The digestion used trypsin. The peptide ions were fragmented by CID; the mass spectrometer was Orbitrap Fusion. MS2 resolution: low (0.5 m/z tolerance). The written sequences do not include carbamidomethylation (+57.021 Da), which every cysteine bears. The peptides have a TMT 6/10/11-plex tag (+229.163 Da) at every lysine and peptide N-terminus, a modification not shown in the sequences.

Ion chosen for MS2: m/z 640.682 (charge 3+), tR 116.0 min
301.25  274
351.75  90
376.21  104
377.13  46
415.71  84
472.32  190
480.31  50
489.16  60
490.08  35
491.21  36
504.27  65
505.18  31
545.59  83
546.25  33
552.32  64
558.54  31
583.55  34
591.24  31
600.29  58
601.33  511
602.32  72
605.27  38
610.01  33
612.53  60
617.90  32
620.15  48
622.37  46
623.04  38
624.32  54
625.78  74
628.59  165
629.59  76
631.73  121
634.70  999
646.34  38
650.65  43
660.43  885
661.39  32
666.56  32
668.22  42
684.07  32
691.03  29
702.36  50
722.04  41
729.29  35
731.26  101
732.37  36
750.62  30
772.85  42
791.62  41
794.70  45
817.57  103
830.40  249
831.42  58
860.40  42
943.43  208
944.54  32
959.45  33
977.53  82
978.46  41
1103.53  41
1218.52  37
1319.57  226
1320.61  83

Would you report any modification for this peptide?
No modifications to list.

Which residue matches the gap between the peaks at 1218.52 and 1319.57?
Spacing 101.05 -> threonine (T), residue mass 101.05.

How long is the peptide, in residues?
The peptide has 13 residues.

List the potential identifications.
ADIAMVICDTPQK - very strong

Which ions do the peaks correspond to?
y1 (376.21), y2 (504.27), y3 (601.33), y4 (702.36), y4++ (351.75), y5 (817.57), y6 (977.53), y6++ (489.16), y7++ (545.59), b4 (600.29), b5 (731.26), b6 (830.40), b6++ (415.71), b7 (943.43), b7++ (472.32), b8 (1103.53), b8++ (552.32), b9 (1218.52), b10 (1319.57), b10++ (660.43), b12++ (772.85), y6-H2O (959.45), b1 or y3++ (301.25), precursor-H2O+++ (634.70), y3 13C (602.32), b5 13C (732.37), b6 13C (831.42), b7 13C (944.54), y6 13C (978.46)

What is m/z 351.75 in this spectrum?
The peak at m/z 351.75 is the ion y4++, which here means the last 4 residues (TPQK), charge 2+.

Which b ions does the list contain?
b4, b5, b6, b7, b8, b9, b10 and b12.

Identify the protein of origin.
Long-chain-fatty-acid--CoA ligase 5 (ACSL5, Q9ULC5), residues 178 to 190.

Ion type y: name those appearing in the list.
y1, y2, y3, y4, y5, y6 and y7.